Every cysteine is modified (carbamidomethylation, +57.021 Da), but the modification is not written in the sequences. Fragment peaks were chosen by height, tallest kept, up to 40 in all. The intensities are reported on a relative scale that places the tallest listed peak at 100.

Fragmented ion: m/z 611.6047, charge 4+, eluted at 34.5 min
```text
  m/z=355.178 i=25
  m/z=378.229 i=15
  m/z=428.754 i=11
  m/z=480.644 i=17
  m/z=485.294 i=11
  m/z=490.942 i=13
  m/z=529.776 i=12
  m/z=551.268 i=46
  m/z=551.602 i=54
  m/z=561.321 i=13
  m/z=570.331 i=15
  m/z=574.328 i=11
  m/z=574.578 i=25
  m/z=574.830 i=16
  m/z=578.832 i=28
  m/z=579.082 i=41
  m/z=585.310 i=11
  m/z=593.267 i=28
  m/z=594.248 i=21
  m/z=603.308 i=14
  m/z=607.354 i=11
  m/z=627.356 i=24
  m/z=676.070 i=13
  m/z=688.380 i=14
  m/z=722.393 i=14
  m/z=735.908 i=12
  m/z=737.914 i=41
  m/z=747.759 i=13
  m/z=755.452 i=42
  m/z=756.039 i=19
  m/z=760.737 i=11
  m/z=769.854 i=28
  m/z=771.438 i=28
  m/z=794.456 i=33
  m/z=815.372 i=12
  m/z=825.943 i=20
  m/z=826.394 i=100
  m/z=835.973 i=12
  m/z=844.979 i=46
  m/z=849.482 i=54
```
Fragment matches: y13++ = 688.380, y14++ +V = 737.914, y15++ +L = 794.456, y16++ +T = 844.979, b5 = 570.331, b6 +G = 627.356, b7 +K = 755.452, b7++ = 378.229, b8++ +T = 428.754, b9++ +L = 485.294, b21+++ = 747.759, b22+++ +A = 771.438, y16-H2O++ = 835.973, precursor-NH3++++ = 607.354
Putative peptide: TVRNVGKTLVTRTQGTKIASEAL - 0.90
Modified residues: none; Elemental formula: C104H187N33O34; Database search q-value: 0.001; Source protein: Small ribosomal subunit protein eS1 (CHLREDRAFT_168484, A8HS48); Protein positions: 39-61; Organism: Chlamydomonas reinhardtii; Precursor neutral mass: 2442.390 Da; Order not fixed by the main ion series: T1-V5, T11-E21

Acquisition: Sample: Chlamydomonas reinhardtii. The sample: run type: fraction series; strain: UTEX 90; material: whole-cell native extract; treatment: DSSO crosslinking (0.5 mM, 1 hour); extract: size exclusion chromatography fraction of native extract; fraction: SEC fraction 6. The digestion used chymotrypsin. Recorded with CID fragmentation (instrument: Orbitrap Fusion Lumos).